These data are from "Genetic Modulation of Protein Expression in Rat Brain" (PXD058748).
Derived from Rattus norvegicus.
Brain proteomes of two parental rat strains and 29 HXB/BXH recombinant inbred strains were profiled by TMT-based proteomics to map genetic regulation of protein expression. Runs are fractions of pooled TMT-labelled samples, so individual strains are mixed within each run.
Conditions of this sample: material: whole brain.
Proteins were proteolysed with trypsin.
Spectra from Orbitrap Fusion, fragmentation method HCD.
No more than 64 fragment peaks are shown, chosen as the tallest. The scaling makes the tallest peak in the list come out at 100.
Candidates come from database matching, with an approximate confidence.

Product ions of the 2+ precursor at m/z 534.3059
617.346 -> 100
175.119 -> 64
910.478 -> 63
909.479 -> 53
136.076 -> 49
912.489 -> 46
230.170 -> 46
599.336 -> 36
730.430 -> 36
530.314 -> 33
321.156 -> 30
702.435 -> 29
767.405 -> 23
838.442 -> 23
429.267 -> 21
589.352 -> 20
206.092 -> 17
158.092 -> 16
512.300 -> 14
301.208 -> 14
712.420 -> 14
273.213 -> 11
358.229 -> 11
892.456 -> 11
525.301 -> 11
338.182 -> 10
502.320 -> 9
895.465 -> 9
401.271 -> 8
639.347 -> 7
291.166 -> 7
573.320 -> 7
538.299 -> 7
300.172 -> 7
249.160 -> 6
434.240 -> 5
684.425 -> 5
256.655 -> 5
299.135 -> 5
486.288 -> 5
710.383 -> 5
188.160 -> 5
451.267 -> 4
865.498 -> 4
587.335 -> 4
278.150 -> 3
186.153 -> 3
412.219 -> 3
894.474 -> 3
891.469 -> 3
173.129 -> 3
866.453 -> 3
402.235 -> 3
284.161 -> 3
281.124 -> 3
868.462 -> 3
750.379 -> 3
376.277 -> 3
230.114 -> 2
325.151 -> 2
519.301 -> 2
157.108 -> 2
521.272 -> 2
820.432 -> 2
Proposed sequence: (+229.16)-AGATSLYR
Reliability: 0.99
Alternative assignments: n/a
Molecular formula: C44[13C]4H79N12[15N]O14 | Theoretical neutral mass: 1066.5974 Da | Protein match: Leucine-rich repeat LGI family, member 3 (Lgi3, D3ZN61) | Position in protein: 351-358 | Protein's organism: Rattus norvegicus | Order taken from the database: none
Assigned peaks: 175.119 -> y1 | 338.182 -> y2 | 451.267 -> y3 | 538.299 -> y4 | 639.347 -> y5 | 710.383 -> y6 | 767.405 -> y7 | 301.208 -> b1 | 358.229 -> b2 | 429.267 -> b3 | 530.314 -> b4 | 617.346 -> b5 | 730.430 -> b6 | 157.108 -> y1-H2O | 158.092 -> y1-NH3 | 321.156 -> y2-NH3 | 434.240 -> y3-NH3 | 521.272 -> y4-NH3 | 750.379 -> y7-NH3 | 512.300 -> b4-H2O | 599.336 -> b5-H2O | 712.420 -> b6-H2O | 273.213 -> a1 | 401.271 -> a3 | 502.320 -> a4 | 589.352 -> a5 | 702.435 -> a6 | 525.301 -> prec-H2O²⁺ | 230.114 -> GAT internal | 136.076 -> imm. Y | 230.170 -> tag ion